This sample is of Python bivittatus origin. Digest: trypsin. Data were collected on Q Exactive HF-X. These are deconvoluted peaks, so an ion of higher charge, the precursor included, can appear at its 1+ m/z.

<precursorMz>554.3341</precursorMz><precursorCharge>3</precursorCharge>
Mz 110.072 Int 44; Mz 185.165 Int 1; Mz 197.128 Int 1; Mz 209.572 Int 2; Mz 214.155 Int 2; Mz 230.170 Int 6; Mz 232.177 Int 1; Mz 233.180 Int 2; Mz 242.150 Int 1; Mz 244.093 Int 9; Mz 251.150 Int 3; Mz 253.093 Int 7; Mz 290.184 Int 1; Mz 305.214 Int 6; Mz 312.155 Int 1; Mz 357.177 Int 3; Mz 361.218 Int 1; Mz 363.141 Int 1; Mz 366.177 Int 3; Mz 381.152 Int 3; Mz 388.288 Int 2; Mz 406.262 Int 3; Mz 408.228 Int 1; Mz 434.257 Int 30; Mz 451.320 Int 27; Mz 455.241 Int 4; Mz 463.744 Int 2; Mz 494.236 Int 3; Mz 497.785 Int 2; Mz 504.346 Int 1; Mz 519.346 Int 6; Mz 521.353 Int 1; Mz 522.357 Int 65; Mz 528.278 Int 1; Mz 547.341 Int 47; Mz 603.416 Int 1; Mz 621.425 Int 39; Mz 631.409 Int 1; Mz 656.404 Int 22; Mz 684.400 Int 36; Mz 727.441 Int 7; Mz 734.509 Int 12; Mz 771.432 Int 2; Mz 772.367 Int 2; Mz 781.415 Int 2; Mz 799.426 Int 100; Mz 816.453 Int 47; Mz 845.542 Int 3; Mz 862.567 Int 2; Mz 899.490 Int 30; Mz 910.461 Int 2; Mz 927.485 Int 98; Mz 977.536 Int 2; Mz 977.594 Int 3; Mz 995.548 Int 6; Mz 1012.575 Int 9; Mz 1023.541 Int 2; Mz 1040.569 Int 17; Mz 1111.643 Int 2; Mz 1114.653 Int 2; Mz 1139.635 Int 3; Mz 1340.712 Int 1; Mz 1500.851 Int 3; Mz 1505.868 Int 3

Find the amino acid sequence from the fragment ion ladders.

Precursor m/z 554.3341, charge 3+, neutral mass 1659.980 Da.

Reading from the C-terminal end, the y series starts at water plus a proton (19.018):
y1 451.320: +432.302 = K(+304.21)
y2 522.357: +71.037 = A
y3 621.425: +99.068 = V
y4 734.509: +113.084 = L/I
y5 862.567: +128.058 = Q
y6 977.594: +115.027 = D
y7 1114.653: +137.059 = H
From the final y ion to the full peptide (MH+): 546.33 = maybe E + L/I, after taking off the terminal +304.21; order not shown

b ions read from the N-terminal end; the starting point is a proton (1.007):
b1 434.257: +433.250 = E with the terminal +304.21
b2 547.341: +113.084 = L/I
b3 684.400: +137.059 = H
b4 799.426: +115.026 = D
b5 927.485: +128.059 = Q
b6 1040.569: +113.084 = L/I
b7 1139.635: +99.066 = V
End of the b ladder to MH+ - H2O: 503.34 = maybe A + K(+304.21); order not shown

[TMTpro]-ELHDQLVAK[TMTpro], calculated mass 1659.981 Da, is the peptide that was matched. The steps do not tell L from I, so the letters chosen there are not shown by the ladders.

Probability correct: 99%
Interpreted peaks:
m/z 451.320: y_1
m/z 522.357: y_2
m/z 621.425: y_3
m/z 734.509: y_4
m/z 862.567: y_5
m/z 977.594: y_6
m/z 1114.653: y_7
m/z 434.257: b_1
m/z 547.341: b_2
m/z 684.400: b_3
m/z 799.426: b_4
m/z 927.485: b_5
m/z 1040.569: b_6
m/z 1139.635: b_7
m/z 504.346: y_2-H2O
m/z 603.416: y_3-H2O
m/z 845.542: y_5-NH3
m/z 781.415: b_4-H2O
m/z 910.461: b_5-NH3
m/z 455.241: b_5-H2O++
m/z 1023.541: b_6-NH3
m/z 406.262: a_1
m/z 519.346: a_2
m/z 656.404: a_3
m/z 771.432: a_4
m/z 899.490: a_5
m/z 1012.575: a_6
m/z 1111.643: a_7
m/z 214.155: internal QL-CO
m/z 242.150: internal QL
m/z 244.093: internal DQ
m/z 251.150: internal LH
m/z 253.093: internal HD
m/z 357.177: internal DQL
m/z 366.177: internal LHD
m/z 381.152: internal HDQ
m/z 494.236: internal LHDQ
m/z 110.072: imm. H
m/z 305.214: whole tag